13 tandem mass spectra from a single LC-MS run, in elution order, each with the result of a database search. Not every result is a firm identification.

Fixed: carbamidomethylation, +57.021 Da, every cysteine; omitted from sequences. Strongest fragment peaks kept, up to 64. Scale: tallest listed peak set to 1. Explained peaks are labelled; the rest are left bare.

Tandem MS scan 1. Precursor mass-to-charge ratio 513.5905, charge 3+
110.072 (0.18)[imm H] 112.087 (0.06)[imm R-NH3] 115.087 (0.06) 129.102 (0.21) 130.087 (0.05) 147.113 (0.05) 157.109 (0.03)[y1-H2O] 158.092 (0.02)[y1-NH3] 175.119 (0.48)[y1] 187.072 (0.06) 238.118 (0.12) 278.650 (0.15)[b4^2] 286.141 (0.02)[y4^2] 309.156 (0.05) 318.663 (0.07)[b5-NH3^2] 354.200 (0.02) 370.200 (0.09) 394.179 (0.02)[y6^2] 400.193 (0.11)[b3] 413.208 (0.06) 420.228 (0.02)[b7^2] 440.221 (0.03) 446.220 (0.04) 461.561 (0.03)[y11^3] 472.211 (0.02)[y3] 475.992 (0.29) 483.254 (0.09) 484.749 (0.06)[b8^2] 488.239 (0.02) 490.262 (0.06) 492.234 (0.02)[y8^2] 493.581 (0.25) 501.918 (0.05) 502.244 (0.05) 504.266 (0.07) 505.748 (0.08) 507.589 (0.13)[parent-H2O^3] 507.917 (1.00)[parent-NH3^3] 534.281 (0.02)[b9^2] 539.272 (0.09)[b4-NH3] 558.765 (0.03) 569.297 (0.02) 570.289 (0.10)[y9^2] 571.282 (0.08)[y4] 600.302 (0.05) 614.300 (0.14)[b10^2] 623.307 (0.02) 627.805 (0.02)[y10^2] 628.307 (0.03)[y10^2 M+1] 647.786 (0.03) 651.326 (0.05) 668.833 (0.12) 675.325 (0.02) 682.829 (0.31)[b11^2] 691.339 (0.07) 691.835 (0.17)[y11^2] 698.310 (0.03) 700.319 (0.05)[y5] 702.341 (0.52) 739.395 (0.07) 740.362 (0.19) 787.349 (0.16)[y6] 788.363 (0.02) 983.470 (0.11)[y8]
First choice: RQN[Deamidated]RPVSEVCHR (0.85); else RQ[Deamidated]NRPVSEVCHR (0.10)
These differ only in where the modification sits.
Modifications: deamidation on N3
Molecular formula: C61H103N25O20S
Share of listed intensity explained: 55%

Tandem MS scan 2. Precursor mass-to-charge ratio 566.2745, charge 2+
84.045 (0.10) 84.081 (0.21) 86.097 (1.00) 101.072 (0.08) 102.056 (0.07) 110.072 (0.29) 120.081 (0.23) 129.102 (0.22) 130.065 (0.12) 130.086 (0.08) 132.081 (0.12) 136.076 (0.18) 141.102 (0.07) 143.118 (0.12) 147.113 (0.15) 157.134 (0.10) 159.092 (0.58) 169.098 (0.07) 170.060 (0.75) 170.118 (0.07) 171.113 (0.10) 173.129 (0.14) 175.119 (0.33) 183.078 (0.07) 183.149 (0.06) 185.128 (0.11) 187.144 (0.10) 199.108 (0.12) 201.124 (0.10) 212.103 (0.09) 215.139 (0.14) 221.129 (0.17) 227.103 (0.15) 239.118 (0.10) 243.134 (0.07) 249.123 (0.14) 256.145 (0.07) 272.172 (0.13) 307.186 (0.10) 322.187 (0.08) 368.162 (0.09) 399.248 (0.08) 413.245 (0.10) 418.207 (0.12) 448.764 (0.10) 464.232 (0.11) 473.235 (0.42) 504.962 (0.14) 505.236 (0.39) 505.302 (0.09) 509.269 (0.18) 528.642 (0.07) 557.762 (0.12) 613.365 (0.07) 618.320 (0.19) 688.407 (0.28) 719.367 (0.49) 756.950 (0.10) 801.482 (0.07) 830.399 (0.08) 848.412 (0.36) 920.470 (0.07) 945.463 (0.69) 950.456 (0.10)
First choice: unknown

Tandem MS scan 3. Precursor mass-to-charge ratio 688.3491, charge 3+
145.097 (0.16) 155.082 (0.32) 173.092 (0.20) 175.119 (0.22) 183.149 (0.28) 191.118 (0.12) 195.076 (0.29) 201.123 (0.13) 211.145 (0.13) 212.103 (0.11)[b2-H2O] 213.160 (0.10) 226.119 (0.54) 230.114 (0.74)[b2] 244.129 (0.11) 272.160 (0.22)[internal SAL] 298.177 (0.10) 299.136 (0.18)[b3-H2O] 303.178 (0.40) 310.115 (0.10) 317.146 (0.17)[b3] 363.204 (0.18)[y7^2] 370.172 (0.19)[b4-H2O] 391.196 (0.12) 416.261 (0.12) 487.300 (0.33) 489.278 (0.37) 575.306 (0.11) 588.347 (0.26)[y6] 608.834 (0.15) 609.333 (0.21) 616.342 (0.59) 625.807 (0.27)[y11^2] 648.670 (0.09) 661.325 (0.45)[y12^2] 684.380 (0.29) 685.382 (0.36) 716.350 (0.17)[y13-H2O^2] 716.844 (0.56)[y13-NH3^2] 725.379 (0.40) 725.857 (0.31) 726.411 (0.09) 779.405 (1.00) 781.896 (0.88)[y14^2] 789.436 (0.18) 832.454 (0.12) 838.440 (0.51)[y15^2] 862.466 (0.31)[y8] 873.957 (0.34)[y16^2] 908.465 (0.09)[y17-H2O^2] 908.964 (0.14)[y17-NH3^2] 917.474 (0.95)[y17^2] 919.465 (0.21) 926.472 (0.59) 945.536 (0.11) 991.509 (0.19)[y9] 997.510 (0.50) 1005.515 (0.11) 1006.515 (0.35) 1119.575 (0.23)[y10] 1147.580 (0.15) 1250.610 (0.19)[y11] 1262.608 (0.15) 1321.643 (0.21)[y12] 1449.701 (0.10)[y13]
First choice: TQSALLQAMQEHHVS[Formyl]VAGK (0.80); else TQSALLQAMQEHHVSVAGK[Formyl] (0.05)
These differ only in where the modification sits.

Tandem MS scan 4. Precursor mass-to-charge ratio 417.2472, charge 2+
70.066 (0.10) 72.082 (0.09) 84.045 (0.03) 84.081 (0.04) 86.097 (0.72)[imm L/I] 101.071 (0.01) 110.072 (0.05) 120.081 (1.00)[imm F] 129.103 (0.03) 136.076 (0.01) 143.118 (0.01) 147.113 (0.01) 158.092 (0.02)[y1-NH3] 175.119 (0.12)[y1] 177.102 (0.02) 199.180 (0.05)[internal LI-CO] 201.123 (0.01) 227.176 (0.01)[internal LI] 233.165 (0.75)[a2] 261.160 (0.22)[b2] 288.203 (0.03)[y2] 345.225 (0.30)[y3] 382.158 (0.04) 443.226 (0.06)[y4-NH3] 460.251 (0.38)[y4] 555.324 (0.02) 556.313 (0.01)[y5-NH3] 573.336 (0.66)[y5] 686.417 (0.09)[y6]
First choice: FLIN[Deamidated]GLR (0.99)
Modifications: deamidation on N4
Molecular formula: C39H64N10O10
Share of listed intensity explained: 90%

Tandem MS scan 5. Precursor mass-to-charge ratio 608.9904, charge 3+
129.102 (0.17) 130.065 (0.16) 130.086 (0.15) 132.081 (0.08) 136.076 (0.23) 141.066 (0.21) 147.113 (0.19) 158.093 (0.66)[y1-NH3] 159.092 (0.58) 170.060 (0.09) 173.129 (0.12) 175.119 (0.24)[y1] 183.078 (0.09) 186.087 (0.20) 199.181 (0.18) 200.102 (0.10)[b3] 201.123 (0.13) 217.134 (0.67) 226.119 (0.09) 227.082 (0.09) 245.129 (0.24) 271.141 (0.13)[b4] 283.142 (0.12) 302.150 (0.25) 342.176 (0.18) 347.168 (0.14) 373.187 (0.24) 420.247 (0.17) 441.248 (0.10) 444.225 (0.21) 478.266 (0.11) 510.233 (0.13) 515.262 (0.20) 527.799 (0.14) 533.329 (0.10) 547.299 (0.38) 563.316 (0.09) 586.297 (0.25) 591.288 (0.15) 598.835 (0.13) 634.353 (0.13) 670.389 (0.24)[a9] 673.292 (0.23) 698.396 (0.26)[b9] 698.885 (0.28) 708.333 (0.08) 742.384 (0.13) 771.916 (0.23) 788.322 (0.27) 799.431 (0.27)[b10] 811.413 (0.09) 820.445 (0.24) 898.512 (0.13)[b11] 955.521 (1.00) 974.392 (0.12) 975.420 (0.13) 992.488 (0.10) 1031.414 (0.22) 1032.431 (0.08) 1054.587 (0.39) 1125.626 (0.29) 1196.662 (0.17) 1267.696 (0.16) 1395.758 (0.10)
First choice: AAGAVVTGATVNGAGAFSFR with an M+1 precursor (0.25)

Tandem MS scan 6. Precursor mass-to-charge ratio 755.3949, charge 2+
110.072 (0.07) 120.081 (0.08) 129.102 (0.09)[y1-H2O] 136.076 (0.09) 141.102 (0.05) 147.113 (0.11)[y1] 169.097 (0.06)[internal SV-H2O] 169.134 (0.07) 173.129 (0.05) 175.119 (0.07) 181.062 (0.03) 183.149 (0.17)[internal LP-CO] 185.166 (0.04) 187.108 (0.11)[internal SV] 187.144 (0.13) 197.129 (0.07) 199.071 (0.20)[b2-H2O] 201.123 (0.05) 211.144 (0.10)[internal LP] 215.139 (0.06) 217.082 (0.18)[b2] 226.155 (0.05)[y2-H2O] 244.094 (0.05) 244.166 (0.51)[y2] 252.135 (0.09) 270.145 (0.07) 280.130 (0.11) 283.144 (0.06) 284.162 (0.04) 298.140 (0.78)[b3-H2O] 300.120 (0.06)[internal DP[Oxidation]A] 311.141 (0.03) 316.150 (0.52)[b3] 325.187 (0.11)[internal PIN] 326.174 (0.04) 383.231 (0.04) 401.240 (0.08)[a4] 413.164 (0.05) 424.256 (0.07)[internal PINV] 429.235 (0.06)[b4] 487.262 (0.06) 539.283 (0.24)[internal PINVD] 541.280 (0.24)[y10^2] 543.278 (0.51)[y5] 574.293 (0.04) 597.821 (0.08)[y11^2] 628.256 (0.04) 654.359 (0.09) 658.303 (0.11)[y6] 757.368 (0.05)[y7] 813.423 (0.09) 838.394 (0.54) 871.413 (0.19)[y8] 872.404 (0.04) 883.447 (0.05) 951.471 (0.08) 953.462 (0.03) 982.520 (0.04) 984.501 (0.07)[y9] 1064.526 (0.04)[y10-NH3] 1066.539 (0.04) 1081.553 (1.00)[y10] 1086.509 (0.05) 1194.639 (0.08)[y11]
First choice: ESVLPINVDP[Oxidation]ADPK (0.70)

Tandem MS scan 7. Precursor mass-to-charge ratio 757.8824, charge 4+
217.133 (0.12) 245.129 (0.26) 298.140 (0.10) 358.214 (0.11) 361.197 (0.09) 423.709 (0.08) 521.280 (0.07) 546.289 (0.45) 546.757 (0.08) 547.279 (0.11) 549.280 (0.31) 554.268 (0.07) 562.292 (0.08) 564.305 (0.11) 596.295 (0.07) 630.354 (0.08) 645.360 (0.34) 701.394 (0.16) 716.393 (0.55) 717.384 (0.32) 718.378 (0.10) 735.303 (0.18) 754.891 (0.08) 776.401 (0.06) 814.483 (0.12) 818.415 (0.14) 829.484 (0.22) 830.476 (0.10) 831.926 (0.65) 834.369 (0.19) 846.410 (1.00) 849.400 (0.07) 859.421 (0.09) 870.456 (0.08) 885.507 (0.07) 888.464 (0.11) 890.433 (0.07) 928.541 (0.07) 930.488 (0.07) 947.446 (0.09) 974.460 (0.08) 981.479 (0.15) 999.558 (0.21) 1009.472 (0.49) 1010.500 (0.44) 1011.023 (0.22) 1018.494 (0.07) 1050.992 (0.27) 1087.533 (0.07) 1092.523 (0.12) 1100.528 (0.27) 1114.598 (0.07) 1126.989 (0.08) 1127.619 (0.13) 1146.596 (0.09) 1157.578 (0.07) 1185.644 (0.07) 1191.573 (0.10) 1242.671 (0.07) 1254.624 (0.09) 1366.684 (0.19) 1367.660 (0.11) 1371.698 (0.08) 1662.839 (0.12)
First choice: not identified

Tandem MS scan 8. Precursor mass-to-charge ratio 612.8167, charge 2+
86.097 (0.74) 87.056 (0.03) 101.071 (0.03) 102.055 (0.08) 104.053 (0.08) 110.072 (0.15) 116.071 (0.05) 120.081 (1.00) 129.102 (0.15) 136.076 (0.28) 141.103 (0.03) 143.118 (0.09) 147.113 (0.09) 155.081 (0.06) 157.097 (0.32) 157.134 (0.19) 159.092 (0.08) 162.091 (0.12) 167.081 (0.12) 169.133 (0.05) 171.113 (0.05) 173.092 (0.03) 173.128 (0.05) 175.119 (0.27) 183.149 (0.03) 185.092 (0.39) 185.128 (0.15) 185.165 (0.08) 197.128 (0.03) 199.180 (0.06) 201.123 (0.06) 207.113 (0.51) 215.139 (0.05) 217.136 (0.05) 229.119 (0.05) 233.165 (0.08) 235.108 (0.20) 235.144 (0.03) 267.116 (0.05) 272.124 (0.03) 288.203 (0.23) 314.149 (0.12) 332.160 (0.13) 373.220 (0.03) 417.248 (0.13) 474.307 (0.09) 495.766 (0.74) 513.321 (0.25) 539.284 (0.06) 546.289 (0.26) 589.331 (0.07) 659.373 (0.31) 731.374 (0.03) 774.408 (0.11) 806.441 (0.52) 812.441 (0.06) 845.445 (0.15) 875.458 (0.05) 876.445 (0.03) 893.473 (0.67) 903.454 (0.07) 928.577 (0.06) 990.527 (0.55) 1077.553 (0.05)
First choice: no peptide assigned

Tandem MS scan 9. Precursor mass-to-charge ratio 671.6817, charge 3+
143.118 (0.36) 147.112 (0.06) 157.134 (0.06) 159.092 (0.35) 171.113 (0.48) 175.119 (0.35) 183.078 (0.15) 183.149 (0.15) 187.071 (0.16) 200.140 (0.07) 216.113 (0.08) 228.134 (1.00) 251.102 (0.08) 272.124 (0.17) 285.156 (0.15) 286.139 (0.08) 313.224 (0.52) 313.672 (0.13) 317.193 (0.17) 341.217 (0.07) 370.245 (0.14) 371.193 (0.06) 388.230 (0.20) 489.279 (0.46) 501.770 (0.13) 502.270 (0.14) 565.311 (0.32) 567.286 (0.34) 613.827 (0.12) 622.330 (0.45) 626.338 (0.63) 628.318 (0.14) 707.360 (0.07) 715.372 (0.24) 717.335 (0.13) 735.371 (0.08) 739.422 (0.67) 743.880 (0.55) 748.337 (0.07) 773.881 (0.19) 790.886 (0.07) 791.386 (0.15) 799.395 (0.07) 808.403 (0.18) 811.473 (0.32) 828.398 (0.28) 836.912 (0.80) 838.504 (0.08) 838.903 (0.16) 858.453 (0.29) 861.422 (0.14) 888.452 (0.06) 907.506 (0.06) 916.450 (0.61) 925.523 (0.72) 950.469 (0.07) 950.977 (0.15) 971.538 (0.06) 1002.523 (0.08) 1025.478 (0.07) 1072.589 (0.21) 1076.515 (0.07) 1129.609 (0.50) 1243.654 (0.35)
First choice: not identified

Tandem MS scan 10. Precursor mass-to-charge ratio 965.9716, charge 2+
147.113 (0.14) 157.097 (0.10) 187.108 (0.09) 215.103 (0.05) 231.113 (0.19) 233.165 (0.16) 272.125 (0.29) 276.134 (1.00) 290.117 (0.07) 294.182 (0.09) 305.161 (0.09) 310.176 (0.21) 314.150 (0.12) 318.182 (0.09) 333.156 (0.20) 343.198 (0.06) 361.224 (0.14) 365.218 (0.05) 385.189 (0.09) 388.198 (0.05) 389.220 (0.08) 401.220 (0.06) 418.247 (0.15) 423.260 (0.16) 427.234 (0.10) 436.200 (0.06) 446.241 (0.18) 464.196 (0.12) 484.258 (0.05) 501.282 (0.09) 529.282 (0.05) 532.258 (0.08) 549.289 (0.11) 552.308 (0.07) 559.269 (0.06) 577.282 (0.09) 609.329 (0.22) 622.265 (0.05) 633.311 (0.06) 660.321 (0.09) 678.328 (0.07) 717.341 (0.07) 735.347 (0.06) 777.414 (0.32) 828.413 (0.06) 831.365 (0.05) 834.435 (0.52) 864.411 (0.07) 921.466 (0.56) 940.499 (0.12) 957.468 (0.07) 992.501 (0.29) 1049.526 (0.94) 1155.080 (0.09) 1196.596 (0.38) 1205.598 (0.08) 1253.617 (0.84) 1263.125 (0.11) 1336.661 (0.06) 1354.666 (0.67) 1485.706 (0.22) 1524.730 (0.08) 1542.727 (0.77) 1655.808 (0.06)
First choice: unassigned

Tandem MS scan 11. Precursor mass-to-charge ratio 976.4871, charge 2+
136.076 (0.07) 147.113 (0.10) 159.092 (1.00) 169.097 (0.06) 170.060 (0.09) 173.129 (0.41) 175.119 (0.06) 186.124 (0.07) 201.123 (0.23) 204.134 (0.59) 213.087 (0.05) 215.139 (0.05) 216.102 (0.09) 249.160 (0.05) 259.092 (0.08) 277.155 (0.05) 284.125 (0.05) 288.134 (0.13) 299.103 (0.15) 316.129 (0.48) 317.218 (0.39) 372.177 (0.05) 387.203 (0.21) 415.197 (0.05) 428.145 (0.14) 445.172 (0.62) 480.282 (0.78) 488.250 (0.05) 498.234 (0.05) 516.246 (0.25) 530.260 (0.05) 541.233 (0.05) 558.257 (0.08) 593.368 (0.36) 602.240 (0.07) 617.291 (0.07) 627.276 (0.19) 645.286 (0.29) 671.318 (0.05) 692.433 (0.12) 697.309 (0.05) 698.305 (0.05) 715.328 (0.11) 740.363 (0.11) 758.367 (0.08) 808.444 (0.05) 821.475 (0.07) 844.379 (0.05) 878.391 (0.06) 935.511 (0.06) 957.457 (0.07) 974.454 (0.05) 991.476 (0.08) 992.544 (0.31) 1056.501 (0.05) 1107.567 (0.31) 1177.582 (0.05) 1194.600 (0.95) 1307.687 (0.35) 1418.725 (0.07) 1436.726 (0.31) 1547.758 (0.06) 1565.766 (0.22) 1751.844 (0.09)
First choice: unknown

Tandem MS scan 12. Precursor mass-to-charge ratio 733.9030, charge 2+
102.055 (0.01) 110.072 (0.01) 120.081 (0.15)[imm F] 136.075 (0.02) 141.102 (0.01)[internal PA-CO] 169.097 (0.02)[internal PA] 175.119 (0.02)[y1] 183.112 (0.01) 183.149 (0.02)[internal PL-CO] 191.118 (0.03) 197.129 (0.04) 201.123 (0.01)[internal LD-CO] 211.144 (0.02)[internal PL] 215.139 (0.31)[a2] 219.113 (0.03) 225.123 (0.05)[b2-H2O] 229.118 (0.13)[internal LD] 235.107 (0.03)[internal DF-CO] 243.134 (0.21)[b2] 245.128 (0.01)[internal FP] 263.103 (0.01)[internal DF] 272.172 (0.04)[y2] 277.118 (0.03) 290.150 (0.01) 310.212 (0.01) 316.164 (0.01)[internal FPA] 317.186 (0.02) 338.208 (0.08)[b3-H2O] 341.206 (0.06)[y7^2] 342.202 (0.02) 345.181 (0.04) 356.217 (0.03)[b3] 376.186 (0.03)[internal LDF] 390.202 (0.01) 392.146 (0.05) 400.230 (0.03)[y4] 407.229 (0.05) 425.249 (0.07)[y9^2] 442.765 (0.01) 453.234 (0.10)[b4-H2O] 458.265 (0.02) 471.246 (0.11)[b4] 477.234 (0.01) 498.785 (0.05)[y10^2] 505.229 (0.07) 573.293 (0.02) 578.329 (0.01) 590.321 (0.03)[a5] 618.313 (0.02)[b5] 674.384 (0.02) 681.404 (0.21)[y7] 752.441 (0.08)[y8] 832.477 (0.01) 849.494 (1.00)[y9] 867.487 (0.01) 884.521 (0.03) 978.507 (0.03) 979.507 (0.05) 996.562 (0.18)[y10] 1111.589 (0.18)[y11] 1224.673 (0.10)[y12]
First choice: E[Methyl]VLDFPAPLAGAPR (0.90)
Modifications: methylation on E1
Molecular formula: C68H107N17O19
Share of listed intensity explained: 83%

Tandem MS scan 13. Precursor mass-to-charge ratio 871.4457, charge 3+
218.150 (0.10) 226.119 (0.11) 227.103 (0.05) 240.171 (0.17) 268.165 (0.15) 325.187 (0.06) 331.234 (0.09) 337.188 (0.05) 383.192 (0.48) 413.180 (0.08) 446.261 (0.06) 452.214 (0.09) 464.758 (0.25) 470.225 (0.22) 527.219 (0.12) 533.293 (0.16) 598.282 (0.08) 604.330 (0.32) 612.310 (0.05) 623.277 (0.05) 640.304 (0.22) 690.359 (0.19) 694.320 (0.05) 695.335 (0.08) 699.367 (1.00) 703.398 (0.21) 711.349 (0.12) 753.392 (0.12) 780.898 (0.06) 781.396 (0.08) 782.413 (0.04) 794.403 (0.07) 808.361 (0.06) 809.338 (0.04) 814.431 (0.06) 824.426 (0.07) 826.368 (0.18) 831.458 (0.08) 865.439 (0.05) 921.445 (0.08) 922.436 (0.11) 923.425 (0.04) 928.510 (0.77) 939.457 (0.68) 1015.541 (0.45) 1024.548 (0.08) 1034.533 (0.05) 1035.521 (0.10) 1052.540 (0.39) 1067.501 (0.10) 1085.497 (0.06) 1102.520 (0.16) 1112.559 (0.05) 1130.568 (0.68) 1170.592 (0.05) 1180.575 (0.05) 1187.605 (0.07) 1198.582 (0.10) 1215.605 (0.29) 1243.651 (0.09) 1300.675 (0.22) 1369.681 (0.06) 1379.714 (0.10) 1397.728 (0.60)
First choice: not identified

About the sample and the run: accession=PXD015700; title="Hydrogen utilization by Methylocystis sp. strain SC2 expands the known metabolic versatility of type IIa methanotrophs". The sample was prepared from Methylocystis hydrogenophila. Experimental condition: strain: SC2; material: cells. Digestion enzyme: trypsin. The data come from Q Exactive.